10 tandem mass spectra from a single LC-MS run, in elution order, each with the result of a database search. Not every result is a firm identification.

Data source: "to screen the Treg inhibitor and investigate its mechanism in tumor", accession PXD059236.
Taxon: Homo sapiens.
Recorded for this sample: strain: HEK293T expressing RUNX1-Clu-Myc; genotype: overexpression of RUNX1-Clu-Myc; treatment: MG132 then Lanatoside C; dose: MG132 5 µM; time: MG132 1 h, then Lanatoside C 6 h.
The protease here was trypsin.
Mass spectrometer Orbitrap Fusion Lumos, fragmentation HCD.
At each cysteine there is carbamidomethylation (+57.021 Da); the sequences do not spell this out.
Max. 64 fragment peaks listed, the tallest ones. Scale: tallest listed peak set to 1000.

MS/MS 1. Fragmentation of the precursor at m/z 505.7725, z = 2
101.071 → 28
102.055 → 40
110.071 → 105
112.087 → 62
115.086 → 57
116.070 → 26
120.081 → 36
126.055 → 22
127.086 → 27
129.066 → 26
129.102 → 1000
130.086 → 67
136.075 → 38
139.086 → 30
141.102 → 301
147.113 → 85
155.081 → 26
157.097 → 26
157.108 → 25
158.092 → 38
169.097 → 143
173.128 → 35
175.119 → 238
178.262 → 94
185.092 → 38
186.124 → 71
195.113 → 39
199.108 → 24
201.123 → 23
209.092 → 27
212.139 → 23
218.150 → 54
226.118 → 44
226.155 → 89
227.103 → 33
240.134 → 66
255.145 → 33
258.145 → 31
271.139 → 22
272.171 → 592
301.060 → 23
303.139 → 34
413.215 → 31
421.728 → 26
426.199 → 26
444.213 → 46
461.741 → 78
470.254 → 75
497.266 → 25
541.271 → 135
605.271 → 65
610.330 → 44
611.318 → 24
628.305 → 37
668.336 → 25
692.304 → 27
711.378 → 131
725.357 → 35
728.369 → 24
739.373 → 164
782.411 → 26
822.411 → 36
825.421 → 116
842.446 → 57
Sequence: APPSTREPR
ID confidence: near certain
Fragment assignments: y(2) = 272.171, a(2) = 141.102, y(1) = 175.119, b(7) = 739.373, b(2) = 169.097, a(7) = 711.378, y(7)-NH3 = 825.421, y(8)-NH3++ = 461.741, y(8)++ = 470.254, immonium R-NH3 = 112.087, y(7) = 842.446, b(6) = 610.330, immonium E = 102.055, y(1)-NH3 = 158.092, y(2)-NH3 = 255.145, y(7)-NH3++ = 413.215, y(7)++ = 421.728, internal PPSTRE = 668.336, y(1)-H2O = 157.108, y(6)-NH3 = 728.369

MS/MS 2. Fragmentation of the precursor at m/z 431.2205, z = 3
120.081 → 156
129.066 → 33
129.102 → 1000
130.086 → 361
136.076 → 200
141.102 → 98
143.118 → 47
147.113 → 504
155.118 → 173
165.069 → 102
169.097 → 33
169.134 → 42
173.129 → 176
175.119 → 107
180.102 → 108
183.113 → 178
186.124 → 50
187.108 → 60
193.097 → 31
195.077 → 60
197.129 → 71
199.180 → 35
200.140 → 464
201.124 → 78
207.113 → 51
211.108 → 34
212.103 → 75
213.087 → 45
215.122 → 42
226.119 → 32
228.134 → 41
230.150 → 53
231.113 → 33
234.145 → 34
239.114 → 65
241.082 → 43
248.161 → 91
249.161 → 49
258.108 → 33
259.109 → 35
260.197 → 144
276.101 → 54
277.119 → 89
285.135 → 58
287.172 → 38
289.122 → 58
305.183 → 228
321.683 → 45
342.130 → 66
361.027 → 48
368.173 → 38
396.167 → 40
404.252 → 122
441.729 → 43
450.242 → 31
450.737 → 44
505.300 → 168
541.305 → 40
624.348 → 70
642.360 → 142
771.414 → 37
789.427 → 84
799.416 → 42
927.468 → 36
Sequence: NLM(ox)QFHTVGTK
ID confidence: near certain
Fragment assignments: y(1)-H2O = 129.102, y(1) = 147.113, a(2) = 200.140, y(1)-NH3 = 130.086, y(3) = 305.183, internal TV-H2O = 183.113, internal TV-CO = 173.129, y(5) = 505.300, immonium F = 120.081, y(6) = 642.360, y(4) = 404.252, y(2) = 248.161, y(7) = 789.427, internal TV = 201.124, y(6)-H2O = 624.348, internal HT = 239.114, internal FH = 285.135, internal M(ox)Q = 276.101, y(2)-H2O = 230.150, y(6)++ = 321.683, y(8)-NH3++ = 450.737, b(2) = 228.134, y(3)-H2O = 287.172, y(7)-H2O = 771.414, b(2)-NH3 = 211.108, y(8)-H2O++ = 450.242

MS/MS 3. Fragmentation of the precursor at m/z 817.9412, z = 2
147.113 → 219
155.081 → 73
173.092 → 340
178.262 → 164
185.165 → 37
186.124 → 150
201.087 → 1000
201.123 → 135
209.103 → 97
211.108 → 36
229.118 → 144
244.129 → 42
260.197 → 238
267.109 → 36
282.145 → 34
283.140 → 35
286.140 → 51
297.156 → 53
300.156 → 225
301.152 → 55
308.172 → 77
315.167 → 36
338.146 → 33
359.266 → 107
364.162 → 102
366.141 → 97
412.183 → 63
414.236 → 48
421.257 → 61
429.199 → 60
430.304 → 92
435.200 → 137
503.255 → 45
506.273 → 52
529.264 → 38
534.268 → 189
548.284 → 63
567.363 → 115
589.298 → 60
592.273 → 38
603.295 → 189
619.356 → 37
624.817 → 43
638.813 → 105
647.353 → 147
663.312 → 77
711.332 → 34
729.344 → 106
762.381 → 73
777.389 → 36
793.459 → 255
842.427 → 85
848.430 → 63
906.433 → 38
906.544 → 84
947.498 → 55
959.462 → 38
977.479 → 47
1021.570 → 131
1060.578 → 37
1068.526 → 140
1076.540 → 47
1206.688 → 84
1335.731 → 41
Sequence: AEVEGKDLPEHAVLK
ID confidence: near certain
Fragment assignments: b(2) = 201.087, a(2) = 173.092, y(7) = 793.459, y(2) = 260.197, b(3) = 300.156, y(1) = 147.113, internal PEHAV = 534.268, b(11)++ = 603.295, internal GK = 186.124, internal PEHAVL = 647.353, internal EV = 229.118, b(10) = 1068.526, internal PEHA = 435.200, internal EV-CO = 201.123, y(9) = 1021.570, y(5) = 567.363, y(3) = 359.266, b(7) = 729.344, b(12)++ = 638.813, internal PEH = 364.162, internal HA = 209.103, y(4) = 430.304, b(8) = 842.427, y(8) = 906.544, y(11) = 1206.688, internal HAV = 308.172, internal HAVL = 421.257, b(4) = 429.199, internal GKD = 301.152, internal EGK-H2O = 297.156, internal VEG = 286.140, internal VEGK = 414.236, internal KD = 244.129, y(12) = 1335.731, internal EGK = 315.167, internal EV-H2O = 211.108, internal EH = 267.109, b(3)-H2O = 282.145, b(7)-H2O = 711.332, internal EHA = 338.146

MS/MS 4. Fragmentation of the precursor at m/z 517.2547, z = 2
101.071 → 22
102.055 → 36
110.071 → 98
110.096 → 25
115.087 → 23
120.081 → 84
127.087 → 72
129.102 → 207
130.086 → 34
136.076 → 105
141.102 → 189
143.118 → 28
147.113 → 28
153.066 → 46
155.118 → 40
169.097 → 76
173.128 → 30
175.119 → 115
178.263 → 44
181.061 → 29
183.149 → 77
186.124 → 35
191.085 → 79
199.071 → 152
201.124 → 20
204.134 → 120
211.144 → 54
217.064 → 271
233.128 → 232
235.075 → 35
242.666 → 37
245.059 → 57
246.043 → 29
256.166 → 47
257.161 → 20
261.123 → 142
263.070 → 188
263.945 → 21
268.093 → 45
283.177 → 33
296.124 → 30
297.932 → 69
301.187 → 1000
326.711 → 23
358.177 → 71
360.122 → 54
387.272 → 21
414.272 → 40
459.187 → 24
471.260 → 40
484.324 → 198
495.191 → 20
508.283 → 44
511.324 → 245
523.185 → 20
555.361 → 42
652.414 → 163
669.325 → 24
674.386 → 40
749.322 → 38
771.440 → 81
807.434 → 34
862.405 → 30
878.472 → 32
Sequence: M(ox)DPLGDTLR
ID confidence: very likely
Fragment assignments: b(2) = 263.070, b(2)-CH4SO = 199.071, y(1) = 175.119, y(7) = 771.440, b(2)-H2O = 245.059, b(3) = 360.122, y(6) = 674.386, a(2) = 235.075, b(3)-CH4SO = 296.124

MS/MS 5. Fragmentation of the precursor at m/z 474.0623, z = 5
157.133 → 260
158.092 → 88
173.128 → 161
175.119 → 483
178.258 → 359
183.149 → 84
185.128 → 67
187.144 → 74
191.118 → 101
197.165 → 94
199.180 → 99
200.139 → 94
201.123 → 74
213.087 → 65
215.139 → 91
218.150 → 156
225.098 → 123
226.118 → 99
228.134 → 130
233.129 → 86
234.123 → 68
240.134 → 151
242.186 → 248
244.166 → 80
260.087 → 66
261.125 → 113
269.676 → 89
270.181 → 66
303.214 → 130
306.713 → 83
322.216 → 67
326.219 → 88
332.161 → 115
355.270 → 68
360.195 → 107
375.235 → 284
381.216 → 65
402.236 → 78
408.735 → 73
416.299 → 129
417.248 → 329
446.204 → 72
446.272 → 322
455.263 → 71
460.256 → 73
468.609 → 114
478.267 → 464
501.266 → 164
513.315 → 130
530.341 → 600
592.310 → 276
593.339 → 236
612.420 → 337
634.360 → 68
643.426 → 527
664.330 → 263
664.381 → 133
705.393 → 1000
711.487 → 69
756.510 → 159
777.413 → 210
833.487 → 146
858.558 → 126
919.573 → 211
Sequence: QVFLYPEKDEPTYILNIKR
ID confidence: very likely
Fragment assignments: y(4) = 530.341, y(5) = 643.426, y(1) = 175.119, y(7) = 919.573, y(6) = 756.510, y(4)-NH3 = 513.315, y(2) = 303.214, b(2) = 228.134, y(3) = 416.299, a(2) = 200.139, y(1)-NH3 = 158.092, y(5)++ = 322.216

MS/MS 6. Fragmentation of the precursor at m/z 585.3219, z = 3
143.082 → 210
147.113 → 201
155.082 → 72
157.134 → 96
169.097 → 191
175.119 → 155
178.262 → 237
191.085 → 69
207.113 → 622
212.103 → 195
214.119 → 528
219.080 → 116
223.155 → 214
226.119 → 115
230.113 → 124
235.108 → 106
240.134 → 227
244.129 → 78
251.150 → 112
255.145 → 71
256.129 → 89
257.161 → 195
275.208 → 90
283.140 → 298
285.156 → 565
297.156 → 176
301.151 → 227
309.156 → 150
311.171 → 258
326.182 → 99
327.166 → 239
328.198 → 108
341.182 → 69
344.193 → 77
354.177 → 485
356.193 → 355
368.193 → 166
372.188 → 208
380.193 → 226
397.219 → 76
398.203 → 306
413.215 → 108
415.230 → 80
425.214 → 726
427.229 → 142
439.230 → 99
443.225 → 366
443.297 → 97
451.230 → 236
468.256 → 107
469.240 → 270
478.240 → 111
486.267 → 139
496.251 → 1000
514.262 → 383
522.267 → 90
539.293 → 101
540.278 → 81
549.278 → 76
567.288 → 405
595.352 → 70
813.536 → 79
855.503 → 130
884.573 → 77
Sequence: SFM(ox)ALSQDIQKTIKK
ID confidence: toss-up
Fragment assignments: a(2) = 207.113, y(1) = 147.113, b(2) = 235.108, y(2) = 275.208

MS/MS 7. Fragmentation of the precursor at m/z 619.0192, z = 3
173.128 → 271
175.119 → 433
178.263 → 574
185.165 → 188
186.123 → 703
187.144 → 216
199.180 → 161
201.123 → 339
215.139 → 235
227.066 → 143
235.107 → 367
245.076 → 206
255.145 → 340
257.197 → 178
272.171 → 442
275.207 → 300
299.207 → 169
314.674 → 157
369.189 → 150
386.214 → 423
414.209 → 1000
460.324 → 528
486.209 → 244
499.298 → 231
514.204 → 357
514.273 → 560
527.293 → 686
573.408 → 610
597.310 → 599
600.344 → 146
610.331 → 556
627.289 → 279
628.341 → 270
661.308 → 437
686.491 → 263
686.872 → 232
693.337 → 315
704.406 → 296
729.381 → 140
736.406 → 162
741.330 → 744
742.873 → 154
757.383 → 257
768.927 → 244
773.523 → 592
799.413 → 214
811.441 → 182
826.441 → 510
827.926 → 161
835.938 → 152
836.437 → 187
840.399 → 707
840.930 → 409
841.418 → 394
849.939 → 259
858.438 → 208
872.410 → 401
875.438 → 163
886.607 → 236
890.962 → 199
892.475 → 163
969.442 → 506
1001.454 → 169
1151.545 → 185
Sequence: DFNHINVELSLLGKKK
ID confidence: near certain
Fragment assignments: b(6) = 741.330, b(7) = 840.399, y(5) = 573.408, y(7) = 773.523, y(4) = 460.324, b(8) = 969.442, a(2) = 235.107, b(4) = 514.204, y(2) = 275.207, b(5) = 627.289, y(6) = 686.491, a(4) = 486.209, y(8) = 886.607, b(10)-H2O = 1151.545, y(2)-H2O = 257.197, internal LGK = 299.207
Further peaks fit a co-eluting peptide: RAGELTEDEVERVITIM(ox)QNPR (4+, m/z 618.82): y(1) = 175.119, y(2) = 272.171, y(3) = 386.214, b(4) = 414.209, y(4) = 514.273, b(5) = 527.293, b(6) = 628.341, y(5) = 661.308, b(7) = 757.383, b(8) = 872.410, y(7) = 875.438, b(9) = 1001.454

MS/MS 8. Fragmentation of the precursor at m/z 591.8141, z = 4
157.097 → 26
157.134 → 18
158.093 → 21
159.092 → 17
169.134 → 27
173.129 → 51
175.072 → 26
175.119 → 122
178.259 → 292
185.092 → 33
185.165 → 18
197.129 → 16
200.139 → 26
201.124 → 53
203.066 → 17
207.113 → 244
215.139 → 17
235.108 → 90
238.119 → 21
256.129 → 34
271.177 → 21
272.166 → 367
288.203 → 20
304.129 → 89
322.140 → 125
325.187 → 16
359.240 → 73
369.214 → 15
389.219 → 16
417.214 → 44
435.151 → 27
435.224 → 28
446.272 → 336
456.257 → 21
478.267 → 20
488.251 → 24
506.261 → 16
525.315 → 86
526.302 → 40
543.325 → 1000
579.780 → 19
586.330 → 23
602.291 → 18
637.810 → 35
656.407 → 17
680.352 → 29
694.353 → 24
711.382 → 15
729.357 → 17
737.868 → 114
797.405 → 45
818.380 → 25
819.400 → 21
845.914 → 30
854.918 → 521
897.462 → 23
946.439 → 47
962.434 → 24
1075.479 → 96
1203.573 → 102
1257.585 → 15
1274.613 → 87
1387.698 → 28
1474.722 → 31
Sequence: AYSLAKEQRLNFGDDIPSALR
ID confidence: near certain
Fragment assignments: y(5) = 543.325, b(15)++ = 854.918, y(5)++ = 272.166, y(4) = 446.272, a(2) = 207.113, b(3) = 322.140, y(1) = 175.119, b(2) = 235.108, b(3)-H2O = 304.129, y(5)-H2O = 525.315, y(3) = 359.240, internal SL = 201.124, internal SL-CO = 173.129, b(14)++ = 797.405, b(4)-H2O = 417.214, y(5)-NH3 = 526.302, internal PSA = 256.129, internal PS = 185.092, b(15)-H2O++ = 845.914, b(4) = 435.224, internal FGDD = 435.151, internal AK = 200.139, internal PS-CO = 157.097, b(5)-H2O = 488.251, y(2)-NH3 = 271.177, internal PSA-H2O = 238.119, y(1)-NH3 = 158.093, y(2) = 288.203, a(5) = 478.267, y(6) = 656.407, b(5) = 506.261, internal IPSA = 369.214, b(12)++ = 711.382

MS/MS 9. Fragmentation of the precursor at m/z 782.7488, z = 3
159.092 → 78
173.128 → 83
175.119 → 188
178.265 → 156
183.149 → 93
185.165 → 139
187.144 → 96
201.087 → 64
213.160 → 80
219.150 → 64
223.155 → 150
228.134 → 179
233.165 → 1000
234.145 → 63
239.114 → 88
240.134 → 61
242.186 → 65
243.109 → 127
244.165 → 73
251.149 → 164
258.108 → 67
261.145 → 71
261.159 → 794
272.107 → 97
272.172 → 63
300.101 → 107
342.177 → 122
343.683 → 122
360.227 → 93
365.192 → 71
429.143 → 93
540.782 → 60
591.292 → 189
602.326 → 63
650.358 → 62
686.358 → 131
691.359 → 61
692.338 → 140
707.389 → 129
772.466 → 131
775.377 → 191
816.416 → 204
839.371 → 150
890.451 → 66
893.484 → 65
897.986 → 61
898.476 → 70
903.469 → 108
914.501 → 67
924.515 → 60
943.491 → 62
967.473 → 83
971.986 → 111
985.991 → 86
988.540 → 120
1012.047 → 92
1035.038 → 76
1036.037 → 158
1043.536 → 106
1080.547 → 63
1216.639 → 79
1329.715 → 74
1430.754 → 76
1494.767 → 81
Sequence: FLVQNIHTLAELKM(ox)TGNCLK
ID confidence: near certain
Fragment assignments: a(2) = 233.165, b(2) = 261.159, y(14)++ = 816.416, y(7)-CH4SO = 775.377, y(5) = 591.292, internal VQ = 228.134, internal IH = 251.149, y(7) = 839.371, internal IH-CO = 223.155, y(6) = 692.338, internal LV-CO = 185.165, internal QN = 243.109, internal VQN = 342.177, y(8)-CH4SO = 903.469, y(18)++ = 1043.536, b(3) = 360.227, internal HT = 239.114, y(8) = 967.473, y(13) = 1494.767, internal LV = 213.160, y(11)-CH4SO = 1216.639, y(12)-CH4SO = 1329.715, internal NIH = 365.192, b(16)-NH3++ = 898.476, y(2)-H2O = 242.186, internal AE = 201.087, b(5) = 602.326, y(9) = 1080.547, b(16)-H2O++ = 897.986, y(9)++ = 540.782

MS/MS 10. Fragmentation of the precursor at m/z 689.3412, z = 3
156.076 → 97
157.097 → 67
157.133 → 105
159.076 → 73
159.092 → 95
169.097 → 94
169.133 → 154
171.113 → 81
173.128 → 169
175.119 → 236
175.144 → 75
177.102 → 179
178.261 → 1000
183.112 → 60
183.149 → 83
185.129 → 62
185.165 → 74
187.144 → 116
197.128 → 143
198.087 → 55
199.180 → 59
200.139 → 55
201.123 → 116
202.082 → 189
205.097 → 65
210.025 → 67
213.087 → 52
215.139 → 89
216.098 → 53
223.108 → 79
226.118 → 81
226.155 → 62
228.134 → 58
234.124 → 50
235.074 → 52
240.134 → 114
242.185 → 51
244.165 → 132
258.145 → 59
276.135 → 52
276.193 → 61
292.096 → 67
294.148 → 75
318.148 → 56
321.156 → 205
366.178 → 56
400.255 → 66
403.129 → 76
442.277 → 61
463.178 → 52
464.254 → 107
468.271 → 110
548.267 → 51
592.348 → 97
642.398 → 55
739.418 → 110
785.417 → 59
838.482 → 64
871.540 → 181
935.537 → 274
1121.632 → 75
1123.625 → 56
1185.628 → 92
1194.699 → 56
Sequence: SGGFQSM(ox)GLSYPVFKGIM(ox)K
ID confidence: very likely
Fragment assignments: y(8) = 935.537, b(3) = 202.082, y(8)-CH4SO = 871.540, y(8)++ = 468.271, y(6) = 739.418, y(4) = 464.254, y(5) = 592.348, y(10) = 1185.628, y(2) = 294.148, y(10)-CH4SO = 1121.632, y(4)-CH4SO = 400.255, y(7) = 838.482, y(2)-H2O = 276.135